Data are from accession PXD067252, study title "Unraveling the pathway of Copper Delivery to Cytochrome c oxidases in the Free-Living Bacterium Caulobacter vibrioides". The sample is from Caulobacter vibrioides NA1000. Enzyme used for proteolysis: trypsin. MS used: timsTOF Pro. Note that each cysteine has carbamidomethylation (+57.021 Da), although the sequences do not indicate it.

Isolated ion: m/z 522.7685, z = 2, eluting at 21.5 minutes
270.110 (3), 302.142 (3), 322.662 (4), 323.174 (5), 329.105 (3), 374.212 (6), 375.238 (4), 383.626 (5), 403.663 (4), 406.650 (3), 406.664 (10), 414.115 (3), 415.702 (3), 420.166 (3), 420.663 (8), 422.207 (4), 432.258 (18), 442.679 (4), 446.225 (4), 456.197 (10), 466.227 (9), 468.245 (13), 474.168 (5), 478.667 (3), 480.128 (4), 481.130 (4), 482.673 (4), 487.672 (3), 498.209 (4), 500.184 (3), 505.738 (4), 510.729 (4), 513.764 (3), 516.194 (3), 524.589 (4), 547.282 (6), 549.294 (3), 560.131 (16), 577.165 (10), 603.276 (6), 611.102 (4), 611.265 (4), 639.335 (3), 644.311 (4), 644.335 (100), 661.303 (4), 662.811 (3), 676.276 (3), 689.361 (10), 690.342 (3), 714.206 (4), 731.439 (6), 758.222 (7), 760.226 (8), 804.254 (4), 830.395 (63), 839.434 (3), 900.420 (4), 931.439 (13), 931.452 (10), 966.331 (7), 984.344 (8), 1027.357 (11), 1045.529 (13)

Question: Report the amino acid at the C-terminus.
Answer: Arginine, symbol R.

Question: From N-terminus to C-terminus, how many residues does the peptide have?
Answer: Residue count: 10.

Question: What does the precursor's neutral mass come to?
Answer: Evaluating 2 × (m/z − 1.00728) gives 1043.522 Da.

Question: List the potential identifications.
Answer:
- LTGEPDGLSR, probability 0.99

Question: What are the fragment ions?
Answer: 375.238: y3 | 432.258: y4 | 547.282: y5 | 644.335: y6 | 830.395: y8 | 415.702: y8²⁺ | 931.452: y9 | 466.227: y9²⁺ | 513.764: parent-H2O²⁺ | 270.110: int. PDG

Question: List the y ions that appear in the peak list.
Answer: y3, y4, y5, y6, y8 and y9.

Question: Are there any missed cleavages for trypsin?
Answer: No missed cleavages.